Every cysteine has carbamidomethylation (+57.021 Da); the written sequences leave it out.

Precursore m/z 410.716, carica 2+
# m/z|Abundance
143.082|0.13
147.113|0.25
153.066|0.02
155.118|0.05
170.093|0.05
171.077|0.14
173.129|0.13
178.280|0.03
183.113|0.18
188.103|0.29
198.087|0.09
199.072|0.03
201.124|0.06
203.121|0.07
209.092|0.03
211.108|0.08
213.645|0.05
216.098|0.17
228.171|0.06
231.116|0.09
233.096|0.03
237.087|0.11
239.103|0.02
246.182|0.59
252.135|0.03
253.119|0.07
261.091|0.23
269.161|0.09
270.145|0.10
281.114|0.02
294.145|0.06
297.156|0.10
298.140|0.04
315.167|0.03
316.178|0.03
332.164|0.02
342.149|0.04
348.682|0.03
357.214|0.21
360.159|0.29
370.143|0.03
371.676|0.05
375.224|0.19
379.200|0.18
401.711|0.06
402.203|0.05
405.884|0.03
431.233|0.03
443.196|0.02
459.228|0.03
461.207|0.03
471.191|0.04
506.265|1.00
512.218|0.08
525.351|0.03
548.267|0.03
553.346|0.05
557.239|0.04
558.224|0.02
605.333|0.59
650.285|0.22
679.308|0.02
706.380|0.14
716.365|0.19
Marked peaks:
147.113 → y1 +K
246.182 → y2 +V
375.224 → y3 +E
506.265 → y4 +M
605.333 → y5 +V
706.380 → y6 +T
216.098 → b2 +NT
315.167 → b3 +V
228.171 → y2-H2O
357.214 → y3-H2O
198.087 → b2-H2O
199.072 → b2-NH3
297.156 → b3-H2O
298.140 → b3-NH3
557.239 → b5-H2O
558.224 → b5-NH3
188.103 → a2
401.711 → prec-H2O++
402.203 → prec-NH3++
173.129 → TV-CO internal
183.113 → TV-H2O internal
201.124 → TV internal
203.121 → VM-CO internal
231.116 → VM internal
233.096 → ME-CO internal
261.091 → ME internal
332.164 → TVM internal
342.149 → VME-H2O internal
360.159 → VME internal
459.228 → VMEV internal
461.207 → TVME internal
Peptide call: NTVMEVK
Match confidence: 99%
Elemental formula: C34H61N9O12S
Bond coverage: 6 of 6
Observed mass: 819.417 Da

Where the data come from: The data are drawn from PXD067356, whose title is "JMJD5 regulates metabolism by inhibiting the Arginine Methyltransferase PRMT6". Species listed for the study: Homo sapiens and Mus musculus. Sample conditions: genotype: JMJD5 wild type. Digestion protease: trypsin. For these measurements the instrument was Orbitrap Fusion Lumos and fragmentation was done by HCD.